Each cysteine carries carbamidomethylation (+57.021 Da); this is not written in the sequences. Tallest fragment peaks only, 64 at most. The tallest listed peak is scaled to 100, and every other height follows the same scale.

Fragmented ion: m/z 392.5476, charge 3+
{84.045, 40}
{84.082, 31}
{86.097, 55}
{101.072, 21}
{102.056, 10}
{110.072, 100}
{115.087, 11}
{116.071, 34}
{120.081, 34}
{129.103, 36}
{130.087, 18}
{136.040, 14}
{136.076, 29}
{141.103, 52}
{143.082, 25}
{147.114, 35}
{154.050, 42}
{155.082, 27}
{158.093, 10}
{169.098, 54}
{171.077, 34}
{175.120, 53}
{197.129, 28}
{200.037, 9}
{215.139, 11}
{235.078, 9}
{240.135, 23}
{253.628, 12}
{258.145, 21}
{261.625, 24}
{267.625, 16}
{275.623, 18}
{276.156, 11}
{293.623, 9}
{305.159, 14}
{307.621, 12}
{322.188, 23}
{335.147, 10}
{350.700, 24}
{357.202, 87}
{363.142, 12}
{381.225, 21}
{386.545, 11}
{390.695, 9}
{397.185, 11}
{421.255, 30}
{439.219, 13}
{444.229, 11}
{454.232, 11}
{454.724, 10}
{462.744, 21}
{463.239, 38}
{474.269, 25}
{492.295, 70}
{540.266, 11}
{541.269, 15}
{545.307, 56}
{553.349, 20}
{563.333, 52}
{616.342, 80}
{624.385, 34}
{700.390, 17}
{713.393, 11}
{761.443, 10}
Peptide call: QASQHALRPAP
Confidence: highly likely
Chemical formula: C50H82N18O15
Calculated monoisotopic mass: 1174.6207 Da
Precursor error: +0.2 ppm
Share of listed intensity explained: 25%
Bonds covered: 4 of 10
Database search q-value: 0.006
Source protein: Protein unc-13 homolog D (UNC13D, Q70J99)
Residues: 1080-1090
Observed mass: 1174.621 Da
Fragment assignments:
84.045  imm(Q-NH3)
86.097  imm(L/I)
101.072  a(1)
110.072  imm(H)
116.071  y(1)
169.098  y(2)-H2O
267.625  b(5)-H2O²⁺
381.225  y(7)²⁺
386.545  parent-H2O³⁺
397.185  b(4)-H2O
553.349  y(5)
624.385  y(6)
761.443  y(7)
Probable second peptide in the scan: SM(+15.99)QNHAAVFR [z=3] - y(1) 175.120, b(2) 235.078, y(2) 322.188, y(3) 421.255, y(4) 492.295, y(5) 563.333, y(6) 700.390

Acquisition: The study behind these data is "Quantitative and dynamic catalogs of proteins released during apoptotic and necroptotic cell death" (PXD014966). The sample was obtained from Homo sapiens. Sample details: time: 1 h; method: label-free. The digest was prepared with trypsin. MS/MS fragmentation: HCD.